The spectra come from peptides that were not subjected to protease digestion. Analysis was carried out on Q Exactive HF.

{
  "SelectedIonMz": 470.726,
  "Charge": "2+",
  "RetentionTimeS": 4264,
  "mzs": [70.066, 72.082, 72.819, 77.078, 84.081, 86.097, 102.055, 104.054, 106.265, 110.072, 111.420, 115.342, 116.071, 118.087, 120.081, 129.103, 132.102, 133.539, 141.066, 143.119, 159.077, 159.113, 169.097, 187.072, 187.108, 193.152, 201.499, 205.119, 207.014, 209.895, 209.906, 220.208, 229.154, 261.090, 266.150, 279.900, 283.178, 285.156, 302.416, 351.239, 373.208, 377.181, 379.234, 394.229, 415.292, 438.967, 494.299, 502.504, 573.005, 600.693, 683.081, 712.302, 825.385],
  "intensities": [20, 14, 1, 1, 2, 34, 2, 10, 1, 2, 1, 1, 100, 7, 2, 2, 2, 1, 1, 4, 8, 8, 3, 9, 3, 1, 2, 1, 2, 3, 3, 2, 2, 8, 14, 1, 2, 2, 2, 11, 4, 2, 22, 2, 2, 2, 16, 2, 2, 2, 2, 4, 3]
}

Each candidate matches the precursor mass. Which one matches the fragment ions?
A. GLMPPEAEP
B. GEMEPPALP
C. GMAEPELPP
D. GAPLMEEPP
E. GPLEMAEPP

Option B. The number of matched b and y ions is 2 for A, 6 for B, 2 for C, 2 for D and 2 for E.

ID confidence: 0.90
Interpreted peaks:
116.071: y1+
86.097: imm(L/I)
379.234: y4-H2O+
70.066: imm(P)
494.299: y5+
266.150: int(PPA)
104.054: imm(M)
187.072: b2+
159.077: a2+
261.090: int(EM)
712.302: b7+
825.385: b8+
169.097: int(PA)
229.154: y2+
102.055: imm(E)